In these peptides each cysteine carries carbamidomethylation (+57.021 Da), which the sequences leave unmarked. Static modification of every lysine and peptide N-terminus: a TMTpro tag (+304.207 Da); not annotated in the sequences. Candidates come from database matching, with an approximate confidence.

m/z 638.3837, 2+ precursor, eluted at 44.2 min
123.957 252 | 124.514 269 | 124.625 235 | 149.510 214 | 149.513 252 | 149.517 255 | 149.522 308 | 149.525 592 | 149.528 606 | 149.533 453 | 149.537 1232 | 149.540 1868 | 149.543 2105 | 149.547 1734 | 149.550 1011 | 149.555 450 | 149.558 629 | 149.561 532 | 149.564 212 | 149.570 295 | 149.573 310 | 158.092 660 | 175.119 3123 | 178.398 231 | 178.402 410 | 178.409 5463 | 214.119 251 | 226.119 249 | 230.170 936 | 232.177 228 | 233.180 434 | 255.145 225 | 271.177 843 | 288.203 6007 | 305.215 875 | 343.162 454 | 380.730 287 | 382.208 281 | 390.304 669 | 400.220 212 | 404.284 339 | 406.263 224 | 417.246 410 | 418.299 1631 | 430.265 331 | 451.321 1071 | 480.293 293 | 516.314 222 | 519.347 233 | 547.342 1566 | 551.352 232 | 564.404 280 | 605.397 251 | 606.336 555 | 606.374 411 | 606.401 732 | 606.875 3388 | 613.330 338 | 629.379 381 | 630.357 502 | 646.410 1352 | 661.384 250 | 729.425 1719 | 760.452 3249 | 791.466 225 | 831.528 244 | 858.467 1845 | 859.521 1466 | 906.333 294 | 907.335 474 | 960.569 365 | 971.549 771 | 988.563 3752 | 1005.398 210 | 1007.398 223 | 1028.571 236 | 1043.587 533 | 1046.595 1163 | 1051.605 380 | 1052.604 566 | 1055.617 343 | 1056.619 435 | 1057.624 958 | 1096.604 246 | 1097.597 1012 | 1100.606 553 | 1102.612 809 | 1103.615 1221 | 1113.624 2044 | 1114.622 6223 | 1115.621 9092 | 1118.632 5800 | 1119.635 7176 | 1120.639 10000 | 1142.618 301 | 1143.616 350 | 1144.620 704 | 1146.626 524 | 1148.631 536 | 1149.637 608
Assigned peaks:
175.119 y1 +R
288.203 y2 +L
417.246 y3 +E
516.314 y4 +V
630.357 y5 +N
729.425 y6 +V
858.467 y7 +E
418.299 b1 +I
547.342 b2 +E
646.410 b3 +V
760.452 b4 +N
859.521 b5 +V
988.563 b6 +E
158.092 y1-NH3
271.177 y2-NH3
400.220 y3-NH3
613.330 y5-NH3
390.304 a1
519.347 a2
831.528 a5
960.569 a6
629.379 parent-H2O++
343.162 EVN internal
305.215 whole tag
Call: IEVNVELR
Est. probability: 99%
Not ruled out: none close
Molecular formula: C50[13C]7H99N13[15N]2O17 | Calculated mass: 1274.7519 Da | Precursor error: +0.7 ppm | Share of listed intensity explained: 27% | From protein: Importin subunit alpha-1 (KPNA2, P52292) | Position in protein: 32-39

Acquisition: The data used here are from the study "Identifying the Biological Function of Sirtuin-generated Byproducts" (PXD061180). Taxon: Homo sapiens. Sample details: strain: HCT116; material: cell lysate; extract: soluble fraction after 48-58 °C heat gradient; multiplexed treatments: water control, O-acetyl-ADP-ribose, ADP-ribose, nicotinamide, NAD, AMP (1 mM each). The proteins underwent trypsin digestion. Measured on Orbitrap Fusion Lumos (HCD).